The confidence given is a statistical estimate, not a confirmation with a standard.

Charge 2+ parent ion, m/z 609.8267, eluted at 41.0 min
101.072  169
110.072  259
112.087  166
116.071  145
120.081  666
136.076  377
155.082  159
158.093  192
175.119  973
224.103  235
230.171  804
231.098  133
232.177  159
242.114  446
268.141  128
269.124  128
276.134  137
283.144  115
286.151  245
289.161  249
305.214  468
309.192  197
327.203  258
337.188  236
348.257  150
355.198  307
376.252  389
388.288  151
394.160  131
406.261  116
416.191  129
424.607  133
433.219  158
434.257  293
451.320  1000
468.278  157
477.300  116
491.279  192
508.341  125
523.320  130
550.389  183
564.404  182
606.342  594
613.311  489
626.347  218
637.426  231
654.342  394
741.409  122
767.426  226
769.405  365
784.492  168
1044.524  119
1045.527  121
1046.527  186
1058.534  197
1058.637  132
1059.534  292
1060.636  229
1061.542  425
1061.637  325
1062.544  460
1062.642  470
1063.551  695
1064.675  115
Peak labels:
* 175.119 = y1 +R
* 613.311 = y4 +YFQ
* 376.252 = b1 +[+304.2071]-A
* 477.300 = b2 +T
* 606.342 = b3 +E
* 769.405 = b4 +Y
* 1044.524 = b6 +FQ
* 158.093 = y1-17
* 286.151 = y2-17
* 433.219 = y3-17
* 348.257 = a1
* 741.409 = a4
* 394.160 = int(TEY)
* 101.072 = imm. Q
* 112.087 = imm. R-17
* 120.081 = imm. F
* 136.076 = imm. Y
* 305.214 = tag ion
* 1045.527 = b6 13C
ID: [+304.2071]-ATEYFQR
Conf.: confident
Formula: C49[13C]7H84N12[15N]2O16 | Calculated monoisotopic mass: 1217.6365 Da | Error: +1.9 ppm | Intensity explained: 34% | Precursor neutral mass: 1217.639 Da

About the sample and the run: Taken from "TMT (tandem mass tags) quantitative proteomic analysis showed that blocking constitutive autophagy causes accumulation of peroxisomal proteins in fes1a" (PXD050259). The sample under study is from Arabidopsis thaliana. Recorded for this sample: material: seedlings; medium: MS solid medium. Digestion protease: trypsin. How were the spectra acquired? On Q Exactive HF, using HCD.